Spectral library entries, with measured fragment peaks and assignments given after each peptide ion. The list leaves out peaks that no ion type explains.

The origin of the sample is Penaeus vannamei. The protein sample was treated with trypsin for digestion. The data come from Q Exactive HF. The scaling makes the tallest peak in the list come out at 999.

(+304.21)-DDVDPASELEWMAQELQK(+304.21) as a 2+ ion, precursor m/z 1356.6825
159.076 84 int AS
159.092 59 W immonium
420.233 274 b1
451.312 253 y1
535.260 480 b2
579.369 73 y2
634.329 137 b3
692.458 101 y3
749.355 999 b4
917.461 62 b6
1020.593 115 y6
1133.534 65 b8
1337.725 70 y8
1375.650 97 b10
1964.027 103 y14
Confidence in the match: secure, 99%